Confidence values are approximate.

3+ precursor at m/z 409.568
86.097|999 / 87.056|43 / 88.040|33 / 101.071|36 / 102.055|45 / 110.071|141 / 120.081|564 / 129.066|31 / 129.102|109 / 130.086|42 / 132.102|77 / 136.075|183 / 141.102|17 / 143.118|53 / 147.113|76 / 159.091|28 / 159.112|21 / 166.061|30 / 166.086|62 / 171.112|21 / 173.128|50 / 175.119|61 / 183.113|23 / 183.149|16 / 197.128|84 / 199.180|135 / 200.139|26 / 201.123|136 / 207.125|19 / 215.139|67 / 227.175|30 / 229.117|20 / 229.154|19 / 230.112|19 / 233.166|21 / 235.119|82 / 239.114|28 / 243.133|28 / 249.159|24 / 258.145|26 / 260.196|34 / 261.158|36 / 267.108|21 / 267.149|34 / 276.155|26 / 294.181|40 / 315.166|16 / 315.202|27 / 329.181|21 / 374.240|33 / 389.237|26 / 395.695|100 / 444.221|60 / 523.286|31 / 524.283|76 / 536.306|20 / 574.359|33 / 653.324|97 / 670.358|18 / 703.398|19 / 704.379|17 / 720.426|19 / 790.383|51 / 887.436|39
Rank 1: LLLPHESVYR, 0.99
Monoisotopic mass: 1225.6819 Da
Explained intensity: 49%
From protein: Olfactory marker protein a (ompa, Q4QRD6)
Position in protein: 39-48
Species: Danio rerio
Observed mass: 1225.682 Da
Annotated peaks:
ion	m/z
y1	175.119
y4	524.283
y5	653.324
y6	790.383
y6²⁺	395.695
y7	887.436
y7²⁺	444.221
b2	227.175
a2	199.180
PH-CO internal	207.125
PH internal	235.119
HE-CO internal	239.114
HE internal	267.108
imm(L/I)	86.097
imm(E)	102.055
imm(H)	110.071
imm(Y)	136.075

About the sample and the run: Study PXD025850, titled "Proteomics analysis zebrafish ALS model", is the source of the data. Sample source (organism): Danio rerio. Sample conditions: material: whole larvae; time: 6 days post fertilization. Proteins were subjected to digestion with trypsin. Recorded on Q Exactive.